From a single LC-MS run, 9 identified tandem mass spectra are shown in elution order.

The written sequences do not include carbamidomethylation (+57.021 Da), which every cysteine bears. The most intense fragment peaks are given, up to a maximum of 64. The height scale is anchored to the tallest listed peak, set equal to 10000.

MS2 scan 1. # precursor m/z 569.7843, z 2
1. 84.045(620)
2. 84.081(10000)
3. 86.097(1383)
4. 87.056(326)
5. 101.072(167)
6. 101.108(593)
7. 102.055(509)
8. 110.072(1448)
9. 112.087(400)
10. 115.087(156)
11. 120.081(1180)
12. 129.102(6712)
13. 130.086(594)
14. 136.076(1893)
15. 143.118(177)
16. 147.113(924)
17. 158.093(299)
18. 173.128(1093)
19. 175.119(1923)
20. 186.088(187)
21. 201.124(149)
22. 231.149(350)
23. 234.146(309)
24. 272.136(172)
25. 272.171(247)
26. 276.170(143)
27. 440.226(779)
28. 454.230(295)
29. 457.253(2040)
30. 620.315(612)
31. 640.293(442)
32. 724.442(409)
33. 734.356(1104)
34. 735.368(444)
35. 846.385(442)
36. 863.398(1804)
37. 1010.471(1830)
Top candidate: KFENYPANR
Estimated confidence: secure, 99%
Chemical formula: C51H75N15O15 | Error: -2.3 ppm | Bond coverage: 6 of 8 | Measured neutral mass: 1137.554 Da
Assigned peaks: y1 at 175.12, y4 at 457.25, y5 at 620.32, y6 at 734.36, y7 at 863.40, y8 at 1010.47, b2 at 276.17, y1-17 at 158.09, y2-17 at 272.14, y4-17 at 440.23, y7-17 at 846.39, a1 at 101.11, Imm-E-18 at 84.05, Imm-K-17 at 84.08, Imm-N at 87.06, Imm-E at 102.06, Imm-R-17 at 112.09, Imm-F at 120.08, Imm-Y at 136.08

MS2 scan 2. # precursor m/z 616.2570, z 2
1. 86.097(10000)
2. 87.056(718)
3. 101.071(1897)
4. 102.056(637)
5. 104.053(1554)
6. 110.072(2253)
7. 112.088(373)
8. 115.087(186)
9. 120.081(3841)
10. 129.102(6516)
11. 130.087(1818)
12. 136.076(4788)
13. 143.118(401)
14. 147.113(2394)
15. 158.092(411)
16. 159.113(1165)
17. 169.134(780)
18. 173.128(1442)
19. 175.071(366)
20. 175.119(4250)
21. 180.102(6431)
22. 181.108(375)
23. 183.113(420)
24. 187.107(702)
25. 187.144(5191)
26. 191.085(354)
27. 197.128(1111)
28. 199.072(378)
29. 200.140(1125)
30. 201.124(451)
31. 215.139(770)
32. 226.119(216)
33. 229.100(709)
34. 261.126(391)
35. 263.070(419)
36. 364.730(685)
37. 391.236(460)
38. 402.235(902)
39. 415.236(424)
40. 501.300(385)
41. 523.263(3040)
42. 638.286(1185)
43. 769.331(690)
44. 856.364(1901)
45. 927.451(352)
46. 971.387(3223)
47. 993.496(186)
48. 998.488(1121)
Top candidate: LM[Oxidation]DSMDSFNR
Estimated confidence: secure, 99%
Chemical formula: C49H78N14O19S2 | Error: -1.2 ppm | Bond coverage: 6 of 9 | Taxon: Arabidopsis thaliana | Measured neutral mass: 1230.499 Da
Assigned peaks: y1 at 175.12, y4 at 523.26, y5 at 638.29, y6 at 769.33, y7 at 856.36, y8 at 971.39, b2 at 261.13, y1-17 at 158.09, b2-64 at 197.13, Imm-L/I at 86.10, Imm-N at 87.06, Imm-M at 104.05, Imm-R-17 at 112.09, Imm-F at 120.08

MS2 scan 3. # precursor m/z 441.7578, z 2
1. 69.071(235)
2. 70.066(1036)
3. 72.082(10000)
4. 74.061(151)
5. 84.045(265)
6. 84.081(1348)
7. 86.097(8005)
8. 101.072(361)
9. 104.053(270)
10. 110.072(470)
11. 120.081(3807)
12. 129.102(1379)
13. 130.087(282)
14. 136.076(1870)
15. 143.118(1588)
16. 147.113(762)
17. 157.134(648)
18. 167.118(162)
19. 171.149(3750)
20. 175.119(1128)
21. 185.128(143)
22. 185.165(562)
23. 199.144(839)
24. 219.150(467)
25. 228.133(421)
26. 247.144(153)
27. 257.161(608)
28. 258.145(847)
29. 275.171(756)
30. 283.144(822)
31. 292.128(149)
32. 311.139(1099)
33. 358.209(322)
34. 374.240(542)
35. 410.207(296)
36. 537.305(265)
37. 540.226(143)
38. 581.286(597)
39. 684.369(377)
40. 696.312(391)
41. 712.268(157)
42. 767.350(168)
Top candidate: VVFYVQK
Estimated confidence: secure, 99%
Chemical formula: C44H67N9O10 | Error: -0.0 ppm | Bond coverage: 5 of 6 | Measured neutral mass: 881.501 Da
Assigned peaks: y1 at 147.11, y2 at 275.17, y3 at 374.24, y4 at 537.31, y5 at 684.37, b2 at 199.14, y1-18 at 129.10, y1-17 at 130.09, y2-18 at 257.16, y2-17 at 258.15, a2 at 171.15, internal-VF-28 at 219.15, internal-VQ at 228.13, internal-VF at 247.14, internal-FY-28 at 283.14, internal-FY at 311.14, internal-VFY at 410.21, Imm-V at 72.08, Imm-Q-17 at 84.05, Imm-K-17 at 84.08, Imm-Q at 101.07, Imm-F at 120.08, Imm-Y at 136.08

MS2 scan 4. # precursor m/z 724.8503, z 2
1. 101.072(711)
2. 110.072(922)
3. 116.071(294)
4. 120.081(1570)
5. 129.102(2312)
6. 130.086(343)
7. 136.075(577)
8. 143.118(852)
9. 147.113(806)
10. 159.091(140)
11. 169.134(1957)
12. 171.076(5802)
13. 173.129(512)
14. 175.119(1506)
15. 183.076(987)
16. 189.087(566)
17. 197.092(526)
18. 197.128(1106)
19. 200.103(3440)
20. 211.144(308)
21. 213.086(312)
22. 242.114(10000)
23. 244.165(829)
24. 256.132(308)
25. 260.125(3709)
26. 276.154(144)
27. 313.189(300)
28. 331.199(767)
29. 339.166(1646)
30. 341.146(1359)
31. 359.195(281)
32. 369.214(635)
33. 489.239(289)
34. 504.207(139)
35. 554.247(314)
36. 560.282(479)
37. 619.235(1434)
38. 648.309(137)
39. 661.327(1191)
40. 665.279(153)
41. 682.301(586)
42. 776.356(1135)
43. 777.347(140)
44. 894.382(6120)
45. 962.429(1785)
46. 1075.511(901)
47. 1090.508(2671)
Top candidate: STAVPVPDQYDEK
Estimated confidence: secure, 99%
Chemical formula: C63H97N15O24 | Error: +2.0 ppm | Bond coverage: 8 of 12 | Taxon: Arabidopsis thaliana | Measured neutral mass: 1447.686 Da
Assigned peaks: y1 at 147.11, y2 at 276.15, y4 at 554.25, y5 at 682.30, y7 at 894.38, y9 at 1090.51, b2 at 189.09, b3 at 260.13, b4 at 359.20, y1-18 at 129.10, y1-17 at 130.09, y5-17 at 665.28, b2-18 at 171.08, b3-18 at 242.11, a4 at 331.20, internal-VP-28 at 169.13, internal-VP at 197.13, internal-PD at 213.09, internal-PDQ at 341.15, internal-TAVP at 369.21, internal-PDQY at 504.21, internal-PDQYD at 619.24, Imm-Q at 101.07, Imm-Y at 136.08

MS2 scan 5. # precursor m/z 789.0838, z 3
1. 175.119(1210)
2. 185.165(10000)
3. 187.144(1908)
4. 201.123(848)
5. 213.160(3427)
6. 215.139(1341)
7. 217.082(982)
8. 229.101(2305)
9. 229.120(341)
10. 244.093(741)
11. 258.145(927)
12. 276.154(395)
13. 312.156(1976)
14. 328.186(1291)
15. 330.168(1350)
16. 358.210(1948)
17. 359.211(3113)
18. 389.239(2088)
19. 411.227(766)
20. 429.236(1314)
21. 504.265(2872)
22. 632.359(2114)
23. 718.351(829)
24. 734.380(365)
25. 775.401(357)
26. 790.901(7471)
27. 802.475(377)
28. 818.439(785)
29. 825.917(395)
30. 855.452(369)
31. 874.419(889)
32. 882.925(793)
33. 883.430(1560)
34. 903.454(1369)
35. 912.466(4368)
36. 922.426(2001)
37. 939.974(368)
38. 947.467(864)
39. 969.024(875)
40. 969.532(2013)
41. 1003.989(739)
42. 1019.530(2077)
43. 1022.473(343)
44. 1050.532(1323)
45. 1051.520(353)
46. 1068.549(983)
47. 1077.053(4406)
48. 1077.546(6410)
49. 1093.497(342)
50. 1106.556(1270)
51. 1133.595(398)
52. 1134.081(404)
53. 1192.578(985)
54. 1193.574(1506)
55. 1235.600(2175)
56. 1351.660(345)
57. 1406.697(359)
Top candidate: VLDTINEIQERHDAVKDIEK
Estimated confidence: secure, 99%
Chemical formula: C101H169N29O36 | Error: +0.5 ppm | Bond coverage: 12 of 19 | Taxon: Arabidopsis thaliana | Measured neutral mass: 2364.230 Da
Assigned peaks: y2 at 276.15, y3 at 389.24, y4 at 504.27, y5 at 632.36, y7 at 802.48, y12(2+) at 734.38, y14(2+) at 855.45, y15(2+) at 912.47, y16(2+) at 969.02, y17(2+) at 1019.53, y18(2+) at 1077.05, y19(2+) at 1133.60, b2 at 213.16, b3 at 328.19, b4 at 429.24, y2-18 at 258.15, y15-18(2+) at 903.45, y18-17(2+) at 1068.55, b4-18 at 411.23, a2 at 185.17, internal-TI-28 at 187.14, internal-LD-28 at 201.12, internal-TI at 215.14, internal-DT at 217.08, internal-LD at 229.12, internal-NE at 244.09, internal-LDT-18 at 312.16, internal-LDT at 330.17, y16(2+) iso1 at 969.53, y18(2+) iso1 at 1077.55

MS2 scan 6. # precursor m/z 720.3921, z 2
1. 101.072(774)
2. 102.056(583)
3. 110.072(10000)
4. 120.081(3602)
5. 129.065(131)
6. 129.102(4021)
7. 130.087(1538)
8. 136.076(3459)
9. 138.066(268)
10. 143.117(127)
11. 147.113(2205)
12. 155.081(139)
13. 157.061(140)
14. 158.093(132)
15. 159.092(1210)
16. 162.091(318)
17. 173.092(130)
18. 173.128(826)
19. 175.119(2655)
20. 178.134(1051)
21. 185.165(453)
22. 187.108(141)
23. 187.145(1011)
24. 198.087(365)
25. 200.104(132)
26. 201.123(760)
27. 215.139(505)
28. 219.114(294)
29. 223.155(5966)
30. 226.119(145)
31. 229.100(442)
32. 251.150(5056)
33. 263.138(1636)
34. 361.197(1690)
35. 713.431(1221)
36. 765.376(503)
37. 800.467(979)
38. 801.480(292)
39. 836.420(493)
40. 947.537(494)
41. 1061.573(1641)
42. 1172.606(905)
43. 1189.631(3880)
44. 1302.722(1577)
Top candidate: HLQNFSPQSLIR
Estimated confidence: secure, 99%
Chemical formula: C64H102N20O18 | Error: +1.1 ppm | Bond coverage: 7 of 11 | Measured neutral mass: 1438.770 Da
Assigned peaks: y1 at 175.12, y6 at 713.43, y7 at 800.47, y8 at 947.54, y9 at 1061.57, y10 at 1189.63, y11 at 1302.72, b2 at 251.15, y1-17 at 158.09, y10-17 at 1172.61, b3-18 at 361.20, a2 at 223.16, internal-SL-28 at 173.13, internal-SL at 201.12, internal-PQ at 226.12, Imm-Q at 101.07, Imm-H at 110.07, Imm-F at 120.08

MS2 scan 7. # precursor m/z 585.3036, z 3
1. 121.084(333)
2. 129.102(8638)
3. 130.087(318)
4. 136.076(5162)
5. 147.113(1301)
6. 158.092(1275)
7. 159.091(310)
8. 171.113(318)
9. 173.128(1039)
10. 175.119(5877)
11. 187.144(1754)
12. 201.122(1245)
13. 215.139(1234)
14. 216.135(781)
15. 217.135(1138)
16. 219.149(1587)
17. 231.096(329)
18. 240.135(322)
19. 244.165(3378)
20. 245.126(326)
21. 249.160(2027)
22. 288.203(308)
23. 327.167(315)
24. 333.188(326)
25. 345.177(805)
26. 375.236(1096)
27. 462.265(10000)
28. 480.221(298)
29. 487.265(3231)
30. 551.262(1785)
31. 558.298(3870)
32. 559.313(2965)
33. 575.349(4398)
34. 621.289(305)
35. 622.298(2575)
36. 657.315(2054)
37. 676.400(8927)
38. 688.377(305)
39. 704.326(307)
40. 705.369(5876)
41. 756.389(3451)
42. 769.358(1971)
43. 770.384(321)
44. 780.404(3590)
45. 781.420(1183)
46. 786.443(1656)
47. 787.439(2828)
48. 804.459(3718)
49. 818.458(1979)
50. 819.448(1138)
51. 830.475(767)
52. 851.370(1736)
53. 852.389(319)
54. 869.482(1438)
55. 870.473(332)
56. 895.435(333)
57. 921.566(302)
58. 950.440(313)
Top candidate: SKEFETEVQTLSSIR
Estimated confidence: secure, 99%
Chemical formula: C75H124N20O28 | Error: -0.2 ppm | Bond coverage: 11 of 14 | Measured neutral mass: 1752.889 Da
Assigned peaks: y1 at 175.12, y2 at 288.20, y3 at 375.24, y4 at 462.27, y5 at 575.35, y6 at 676.40, y7 at 804.46, y12(2+) at 705.37, b2 at 216.14, b3 at 345.18, b5 at 621.29, b7 at 851.37, b8 at 950.44, y1-17 at 158.09, y7-18 at 786.44, y7-17 at 787.44, y10-18(2+) at 558.30, b3-18 at 327.17, b6-18 at 704.33, internal-LS-28 at 173.13, internal-TL-28 at 187.14, internal-LS at 201.12, internal-TL at 215.14, internal-ET at 231.10
Likely interfering peptide: GVEKDQVLLFAAM[Oxidation]ASR (3+), giving y3 at 333.19, y4 at 480.22, y5 at 551.26, y6 at 622.30, b7 at 756.39

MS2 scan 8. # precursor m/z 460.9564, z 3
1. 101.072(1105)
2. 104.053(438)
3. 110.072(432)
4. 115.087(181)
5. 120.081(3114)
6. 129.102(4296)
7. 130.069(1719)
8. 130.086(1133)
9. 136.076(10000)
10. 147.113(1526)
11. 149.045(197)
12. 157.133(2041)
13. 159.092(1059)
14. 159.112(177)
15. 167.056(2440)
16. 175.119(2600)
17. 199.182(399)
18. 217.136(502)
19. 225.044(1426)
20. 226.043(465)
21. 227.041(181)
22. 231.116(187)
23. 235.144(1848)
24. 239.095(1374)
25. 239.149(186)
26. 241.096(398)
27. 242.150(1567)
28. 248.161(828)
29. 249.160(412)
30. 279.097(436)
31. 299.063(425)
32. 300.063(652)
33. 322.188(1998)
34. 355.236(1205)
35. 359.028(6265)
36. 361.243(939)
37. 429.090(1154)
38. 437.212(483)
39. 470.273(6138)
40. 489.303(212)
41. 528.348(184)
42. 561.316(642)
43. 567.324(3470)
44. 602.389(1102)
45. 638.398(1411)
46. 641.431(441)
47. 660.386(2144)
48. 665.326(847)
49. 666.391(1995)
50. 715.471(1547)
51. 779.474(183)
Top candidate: VRVDPVLLQLTK
Estimated confidence: secure, 99%
Chemical formula: C63H113N17O17 | Error: -1.9 ppm | Bond coverage: 8 of 11 | Measured neutral mass: 1379.847 Da
Assigned peaks: y1 at 147.11, y2 at 248.16, y3 at 361.24, y4 at 489.30, y5 at 602.39, y6 at 715.47, b4 at 470.27, b5 at 567.32, b6 at 666.39, b7 at 779.47, y1-18 at 129.10, y1-17 at 130.09, b2-17 at 239.15, b2-17(2+) at 120.08, a6 at 638.40, internal-LLQ at 355.24, Imm-Q at 101.07

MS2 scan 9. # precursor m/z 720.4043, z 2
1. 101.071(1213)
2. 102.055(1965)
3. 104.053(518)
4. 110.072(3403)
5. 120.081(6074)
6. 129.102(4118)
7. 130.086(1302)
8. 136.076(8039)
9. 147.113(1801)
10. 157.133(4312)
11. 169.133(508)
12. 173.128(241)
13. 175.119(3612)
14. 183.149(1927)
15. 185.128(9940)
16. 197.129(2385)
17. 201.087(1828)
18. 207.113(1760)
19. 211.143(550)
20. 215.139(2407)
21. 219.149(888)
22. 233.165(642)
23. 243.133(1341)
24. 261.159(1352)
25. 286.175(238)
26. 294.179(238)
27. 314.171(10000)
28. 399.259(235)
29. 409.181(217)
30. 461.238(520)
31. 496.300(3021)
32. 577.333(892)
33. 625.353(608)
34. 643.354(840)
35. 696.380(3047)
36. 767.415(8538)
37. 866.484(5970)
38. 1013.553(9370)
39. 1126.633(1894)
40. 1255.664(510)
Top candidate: LAEIFVAAEHALR
Estimated confidence: secure, 99%
Chemical formula: C66H106N18O18 | Error: +0.6 ppm | Bond coverage: 8 of 12 | Measured neutral mass: 1438.794 Da
Assigned peaks: y1 at 175.12, y4 at 496.30, y6 at 696.38, y7 at 767.42, y8 at 866.48, y9 at 1013.55, y10 at 1126.63, b2 at 185.13, b3 at 314.17, a2 at 157.13, a3 at 286.18, internal-AE at 201.09, internal-EI-28 at 215.14, internal-IF-28 at 233.17, internal-EI at 243.13, internal-IF at 261.16, internal-AAEH at 409.18, internal-AEIF at 461.24, Imm-E at 102.06, Imm-H at 110.07, Imm-F at 120.08

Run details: Origin (species): Arabidopsis thaliana. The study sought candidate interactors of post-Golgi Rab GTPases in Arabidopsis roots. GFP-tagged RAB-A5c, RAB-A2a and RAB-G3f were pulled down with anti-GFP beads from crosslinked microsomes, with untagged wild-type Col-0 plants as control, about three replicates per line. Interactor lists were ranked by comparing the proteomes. Sample details: strain: Col-0; material: roots; treatment: naphthyl acetic acid; dose: 5 µM; time: 3 days after treatment (17 days growth); medium: 0.3x Murashige and Skoog, 1% sucrose, liquid; extract: anti-GFP co-immunoprecipitation of crosslinked microsomes. The protein sample was treated with trypsin for digestion. MS instrument: Q Exactive.